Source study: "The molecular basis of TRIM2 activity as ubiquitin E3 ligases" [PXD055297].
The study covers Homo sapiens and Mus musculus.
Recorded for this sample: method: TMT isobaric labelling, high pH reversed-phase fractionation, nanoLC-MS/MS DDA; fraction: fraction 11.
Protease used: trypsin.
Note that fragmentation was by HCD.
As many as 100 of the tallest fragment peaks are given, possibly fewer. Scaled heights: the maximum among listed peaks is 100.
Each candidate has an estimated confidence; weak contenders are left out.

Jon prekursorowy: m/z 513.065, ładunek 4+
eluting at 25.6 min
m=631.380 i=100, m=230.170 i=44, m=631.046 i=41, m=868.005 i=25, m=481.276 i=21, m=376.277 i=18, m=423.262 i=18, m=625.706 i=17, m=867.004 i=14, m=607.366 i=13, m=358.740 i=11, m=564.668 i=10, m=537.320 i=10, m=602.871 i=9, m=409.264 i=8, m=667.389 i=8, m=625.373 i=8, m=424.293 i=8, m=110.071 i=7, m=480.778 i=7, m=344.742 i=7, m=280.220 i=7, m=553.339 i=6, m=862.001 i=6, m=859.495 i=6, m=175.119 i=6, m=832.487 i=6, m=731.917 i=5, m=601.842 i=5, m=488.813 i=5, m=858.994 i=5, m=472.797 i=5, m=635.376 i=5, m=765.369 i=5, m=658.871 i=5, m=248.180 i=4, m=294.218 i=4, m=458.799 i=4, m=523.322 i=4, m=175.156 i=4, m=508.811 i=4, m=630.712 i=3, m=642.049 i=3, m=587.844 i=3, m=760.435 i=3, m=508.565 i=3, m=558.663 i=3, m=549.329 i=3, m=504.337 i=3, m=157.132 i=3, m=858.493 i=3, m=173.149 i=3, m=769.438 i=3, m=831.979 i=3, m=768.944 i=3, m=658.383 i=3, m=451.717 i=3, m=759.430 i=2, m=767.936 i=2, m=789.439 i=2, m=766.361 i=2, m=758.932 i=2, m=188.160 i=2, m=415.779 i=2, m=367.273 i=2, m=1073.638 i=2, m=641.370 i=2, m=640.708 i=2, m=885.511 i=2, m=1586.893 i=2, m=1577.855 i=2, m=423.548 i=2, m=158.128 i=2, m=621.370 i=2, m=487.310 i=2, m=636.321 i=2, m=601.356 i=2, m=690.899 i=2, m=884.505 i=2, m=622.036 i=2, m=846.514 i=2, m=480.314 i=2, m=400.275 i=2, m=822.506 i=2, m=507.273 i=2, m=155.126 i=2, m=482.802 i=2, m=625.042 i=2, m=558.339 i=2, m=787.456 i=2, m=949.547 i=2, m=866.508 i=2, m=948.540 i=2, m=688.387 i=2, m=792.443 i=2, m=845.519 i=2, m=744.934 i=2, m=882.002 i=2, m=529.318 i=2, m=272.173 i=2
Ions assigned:
| m/z | ion |
|---|---|
| 376.277 | y1 +K[TMT6plex] |
| 367.273 | y2 2+ +K[TMT6plex] |
| 424.293 | y3 2+ +N |
| 488.813 | y4 2+ +E |
| 553.339 | y5 2+ +E |
| 602.871 | y6 2+ +V |
| 667.389 | y7 2+ +E |
| 731.917 | y8 2+ +E |
| 294.218 | b1 2+ +[TMT6plex]-K[TMT6plex] |
| 358.740 | b2 2+ +E |
| 845.519 | b3 +E |
| 423.262 | b3 2+ |
| 472.797 | b4 2+ +V |
| 1073.638 | b5 +E |
| 537.320 | b5 2+ |
| 601.842 | b6 2+ +E |
| 658.871 | b7 2+ +N |
| 558.663 | b8 3+ +K[TMT6plex] |
| 415.779 | y3-NH3 2+ |
| 658.383 | y7-H2O 2+ |
| 508.565 | precursor-H2O 4+ |
| 508.811 | precursor-NH3 4+ |
| 601.356 | internal ENK[TMT6plex] |
| 230.170 | cleaved tag |
Best candidate: [TMT6plex]-K[TMT6plex]EEVEENK[TMT6plex]K[TMT6plex] 0.99
Mods: a TMT 6/10/11-plex tag on the N-terminus, a TMT 6/10/11-plex tag on K1, a TMT 6/10/11-plex tag on K8 and a TMT 6/10/11-plex tag on K9
Calculated mass: 2048.2289 Da
Explained intensity: 29%
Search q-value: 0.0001
Neutral mass: 2048.231 Da